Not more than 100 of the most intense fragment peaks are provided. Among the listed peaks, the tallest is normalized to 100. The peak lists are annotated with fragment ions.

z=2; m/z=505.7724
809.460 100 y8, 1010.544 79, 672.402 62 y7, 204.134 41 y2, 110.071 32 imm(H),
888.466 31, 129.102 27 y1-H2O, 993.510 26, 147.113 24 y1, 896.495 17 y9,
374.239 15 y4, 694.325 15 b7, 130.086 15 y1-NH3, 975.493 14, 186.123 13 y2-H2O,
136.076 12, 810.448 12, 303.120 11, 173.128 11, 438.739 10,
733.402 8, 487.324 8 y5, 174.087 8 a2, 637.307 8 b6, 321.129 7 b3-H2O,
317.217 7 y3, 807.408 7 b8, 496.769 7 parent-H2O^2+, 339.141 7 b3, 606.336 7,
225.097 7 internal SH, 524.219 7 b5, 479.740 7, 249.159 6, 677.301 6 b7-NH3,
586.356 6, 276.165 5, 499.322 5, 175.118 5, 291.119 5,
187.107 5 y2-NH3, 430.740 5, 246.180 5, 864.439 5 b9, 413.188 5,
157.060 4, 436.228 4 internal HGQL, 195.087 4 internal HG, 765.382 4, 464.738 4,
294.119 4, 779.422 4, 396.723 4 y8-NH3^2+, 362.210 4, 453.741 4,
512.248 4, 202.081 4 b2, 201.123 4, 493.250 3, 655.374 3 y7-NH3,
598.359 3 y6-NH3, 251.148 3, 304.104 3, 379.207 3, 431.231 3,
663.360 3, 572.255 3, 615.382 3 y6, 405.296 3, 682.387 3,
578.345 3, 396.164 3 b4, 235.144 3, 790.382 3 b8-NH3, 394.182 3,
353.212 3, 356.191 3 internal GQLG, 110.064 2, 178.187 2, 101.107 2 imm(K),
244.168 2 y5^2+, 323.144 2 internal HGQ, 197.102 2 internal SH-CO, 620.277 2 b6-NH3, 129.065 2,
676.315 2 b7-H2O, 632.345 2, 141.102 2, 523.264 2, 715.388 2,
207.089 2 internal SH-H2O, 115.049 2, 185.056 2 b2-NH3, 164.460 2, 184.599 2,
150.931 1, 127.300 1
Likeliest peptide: NSHGQLGLGK
Conf.: 99%
Competing matches: none close
Modified residues: none | Elemental formula: C42H71N15O14 | Error: -0.2 ppm | Share of listed intensity explained: 57% | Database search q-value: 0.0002 | Precursor neutral mass: 1009.530 Da | Order taken from the database: none

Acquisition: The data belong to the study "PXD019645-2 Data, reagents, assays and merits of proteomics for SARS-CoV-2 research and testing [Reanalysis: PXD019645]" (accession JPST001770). The proteins had been digested by trypsin. The experiment used Orbitrap Fusion Lumos as its mass spectrometer.